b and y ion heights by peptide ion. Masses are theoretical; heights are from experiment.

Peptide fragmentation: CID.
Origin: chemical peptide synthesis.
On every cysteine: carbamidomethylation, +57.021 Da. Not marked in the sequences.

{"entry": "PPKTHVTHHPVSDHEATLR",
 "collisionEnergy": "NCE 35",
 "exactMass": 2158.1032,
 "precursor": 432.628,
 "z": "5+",
 "msms": [[175.119,0.060,"y1"],[195.113,0.020,"b2"],[254.482,0.020,"b7³⁺"],[281.161,0.030,"b5²⁺"],[288.203,0.040,"y2"],[323.208,0.010,"b3"],[330.695,0.060,"b6²⁺"],[343.177,0.020,"y9³⁺"],[345.854,0.140,"b9³⁺"],[363.698,0.110,"y6²⁺"],[375.528,1.000,"y10³⁺"],[378.205,0.020,"b10³⁺"],[381.219,0.020,"b7²⁺"],[389.251,0.170,"y3"],[411.228,0.040,"b11³⁺"],[421.212,0.150,"y7²⁺"],[424.255,0.030,"b4"],[440.239,0.030,"b12³⁺"],[449.748,0.210,"b8²⁺"],[460.288,0.250,"y4"],[464.728,0.220,"y8²⁺"],[466.901,0.040,"y12³⁺"],[478.581,0.190,"b13³⁺"],[500.583,0.190,"y13³⁺"],[514.262,0.070,"y9²⁺"],[518.278,0.830,"b9²⁺"],[524.267,0.250,"b14³⁺"],[533.606,0.120,"y14³⁺"],[562.788,0.350,"y10²⁺"],[567.281,0.020,"b15³⁺"],[579.292,0.020,"y15³⁺"],[589.330,0.100,"y5"],[590.961,0.020,"b16³⁺"],[612.975,0.050,"y16³⁺"],[631.318,0.020,"y11²⁺"],[655.673,0.010,"y17³⁺"],[660.383,0.010,"b6"],[717.368,0.100,"b13²⁺"],[726.389,0.010,"y6"],[898.489,0.010,"b8"],[928.448,0.020,"y8"]]}

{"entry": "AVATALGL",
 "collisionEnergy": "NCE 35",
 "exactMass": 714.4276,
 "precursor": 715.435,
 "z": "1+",
 "msms": [[242.150,0.020,"b3"],[302.207,0.020,"y3"],[343.198,0.030,"b4"],[373.245,0.030,"y4"],[414.235,0.250,"b5"],[474.292,0.110,"y5"],[527.319,1.000,"b6"],[545.329,0.120,"y6"],[584.340,0.590,"b7"]]}

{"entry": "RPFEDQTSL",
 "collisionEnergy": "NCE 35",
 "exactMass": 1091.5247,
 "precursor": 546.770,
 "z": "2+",
 "msms": [[219.134,0.322,"y2"],[254.161,0.136,"b2"],[320.182,0.085,"y3"],[387.182,0.051,"b6²⁺"],[401.230,0.034,"b3"],[437.706,0.271,"b7²⁺"],[448.240,0.034,"y4"],[481.222,1.000,"b8²⁺"],[530.272,0.136,"b4"],[563.267,0.034,"y5"],[645.299,0.102,"b5"],[773.358,0.322,"b6"],[839.378,0.085,"y7"],[874.405,0.780,"b7"],[961.437,0.322,"b8"]]}

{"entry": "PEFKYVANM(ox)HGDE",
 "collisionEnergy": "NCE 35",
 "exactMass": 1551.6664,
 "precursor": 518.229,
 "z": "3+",
 "msms": [[148.060,0.036,"y1"],[227.103,0.145,"b2"],[263.087,0.055,"y2"],[302.605,0.036,"y5²⁺"],[320.109,0.036,"y3"],[333.168,0.036,"b5²⁺"],[359.627,0.091,"y6²⁺"],[374.171,0.073,"b3"],[382.703,0.145,"b6²⁺"],[395.145,0.036,"y7²⁺"],[418.221,0.091,"b7²⁺"],[444.679,0.164,"y8²⁺"],[457.168,0.073,"y4"],[475.243,0.164,"b8²⁺"],[502.266,0.073,"b4"],[590.259,0.127,"y10²⁺"],[604.203,0.091,"y5"],[617.290,0.182,"b10²⁺"],[645.800,0.200,"b11²⁺"],[663.793,1.000,"y11²⁺"],[665.329,0.309,"b5"],[703.314,0.436,"b12²⁺"],[718.246,0.182,"y6"],[728.314,0.382,"y12²⁺"],[764.398,0.055,"b6"],[789.283,0.254,"y7"],[835.435,0.036,"b7"],[888.352,0.218,"y8"],[1051.415,0.055,"y9"]]}

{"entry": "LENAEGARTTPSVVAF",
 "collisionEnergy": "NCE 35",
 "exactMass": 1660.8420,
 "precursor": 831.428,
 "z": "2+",
 "msms": [[336.192,0.050,"y3"],[357.177,0.020,"b3"],[428.214,0.010,"b4"],[435.260,0.010,"y4"],[522.292,0.020,"y5"],[557.257,0.040,"b5"],[614.278,0.040,"b6"],[617.825,0.020,"y12²⁺"],[619.345,0.350,"y6"],[663.836,0.330,"b13²⁺"],[685.315,0.030,"b7"],[710.365,0.050,"y14²⁺"],[713.370,0.770,"b14²⁺"],[720.393,0.050,"y7"],[748.889,1.000,"b15²⁺"],[774.886,0.060,"y15²⁺"],[821.440,0.070,"y8"],[841.416,0.100,"b8"],[942.464,0.070,"b9"],[977.541,0.080,"y9"],[1043.512,0.600,"b10"],[1048.579,0.010,"y10"],[1105.600,0.090,"y11"],[1227.596,0.030,"b12"],[1234.643,0.030,"y12"],[1326.665,0.300,"b13"],[1425.733,0.050,"b14"]]}

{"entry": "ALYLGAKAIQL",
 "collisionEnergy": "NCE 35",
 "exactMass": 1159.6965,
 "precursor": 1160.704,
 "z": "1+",
 "msms": [[461.276,0.020,"b4"],[518.297,0.060,"b5"],[572.377,0.130,"y5"],[589.334,0.190,"b6"],[643.414,0.030,"y6"],[700.435,0.090,"y7"],[717.429,0.260,"b7"],[788.466,0.760,"b8"],[813.519,0.110,"y8"],[901.551,1.000,"b9"],[976.583,0.080,"y9"],[1029.609,0.640,"b10"]]}

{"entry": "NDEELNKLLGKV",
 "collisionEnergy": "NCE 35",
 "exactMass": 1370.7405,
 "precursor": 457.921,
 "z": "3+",
 "msms": [[208.647,0.021,"y4²⁺"],[230.077,0.149,"b2"],[246.181,0.043,"y2"],[265.189,0.064,"y5²⁺"],[303.203,0.319,"y3"],[329.237,0.064,"y6²⁺"],[359.120,0.383,"b3"],[386.258,0.298,"y7²⁺"],[416.287,0.702,"y4"],[422.196,0.340,"b7²⁺"],[442.800,0.277,"y8²⁺"],[478.738,0.128,"b8²⁺"],[488.162,0.064,"b4"],[507.321,0.362,"y9²⁺"],[529.371,0.234,"y5"],[535.280,0.106,"b9²⁺"],[563.791,0.085,"b10²⁺"],[571.843,1.000,"y10²⁺"],[601.246,0.447,"b5"],[627.838,0.234,"b11²⁺"],[629.356,0.617,"y11²⁺"],[657.466,0.043,"y6"],[715.289,0.064,"b6"],[843.384,0.085,"b7"],[956.468,0.043,"b8"]]}

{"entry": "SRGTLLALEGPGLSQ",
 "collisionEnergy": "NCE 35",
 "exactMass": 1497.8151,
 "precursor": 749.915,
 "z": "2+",
 "msms": [[234.108,0.050,"y2"],[347.193,0.020,"y3"],[402.210,0.030,"b4"],[471.274,0.020,"b9²⁺"],[501.267,0.230,"y5"],[515.294,0.100,"b5"],[558.288,0.720,"y6"],[576.822,0.140,"b12²⁺"],[628.378,0.410,"b6"],[633.364,0.250,"b13²⁺"],[676.880,0.160,"b14²⁺"],[687.331,0.340,"y7"],[699.415,0.500,"b7"],[706.399,0.010,"y14²⁺"],[800.415,0.370,"y8"],[812.499,0.480,"b8"],[871.452,0.320,"y9"],[941.541,1.000,"b9"],[984.536,0.100,"y10"],[998.563,0.340,"b10"],[1095.616,0.010,"b11"],[1097.620,0.030,"y11"],[1152.637,0.060,"b12"],[1255.689,0.030,"y13"],[1265.721,0.370,"b13"],[1352.753,0.120,"b14"]]}

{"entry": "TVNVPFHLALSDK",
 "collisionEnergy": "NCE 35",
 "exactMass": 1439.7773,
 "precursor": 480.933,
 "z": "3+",
 "msms": [[201.123,0.080,"b2"],[315.166,0.010,"b3"],[414.235,0.020,"b4"],[514.282,0.110,"y9²⁺"],[563.816,0.030,"y10²⁺"],[620.838,1.000,"y11²⁺"],[670.372,0.020,"y12²⁺"],[1027.557,0.030,"y9"]]}

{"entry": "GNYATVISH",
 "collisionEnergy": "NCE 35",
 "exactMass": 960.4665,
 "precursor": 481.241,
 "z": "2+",
 "msms": [[156.077,0.060,"y1"],[172.072,0.180,"b2"],[243.109,0.160,"y2"],[335.135,0.440,"b3"],[356.193,0.420,"y3"],[395.708,0.160,"y7²⁺"],[406.172,0.380,"b4"],[452.730,0.020,"y8²⁺"],[455.261,0.460,"y4"],[507.220,0.160,"b5"],[556.309,1.000,"y5"],[606.288,0.160,"b6"],[627.346,0.860,"y6"],[719.372,0.080,"b7"],[790.409,0.420,"y7"],[806.404,0.040,"b8"]]}

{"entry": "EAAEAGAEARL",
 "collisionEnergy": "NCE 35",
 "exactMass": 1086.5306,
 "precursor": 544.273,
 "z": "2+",
 "msms": [[201.087,0.160,"b2"],[272.124,0.200,"b3"],[288.203,0.120,"y2"],[359.240,0.250,"y3"],[401.167,0.090,"b4"],[408.714,0.060,"y8²⁺"],[444.233,0.110,"y9²⁺"],[472.204,0.150,"b5"],[478.725,0.380,"b10²⁺"],[479.751,0.130,"y10²⁺"],[488.283,0.470,"y4"],[529.225,0.040,"b6"],[559.320,0.190,"y5"],[600.262,0.060,"b7"],[616.341,1.000,"y6"],[687.378,0.620,"y7"],[729.305,0.050,"b8"],[800.342,0.030,"b9"],[816.421,0.130,"y8"],[887.458,0.100,"y9"]]}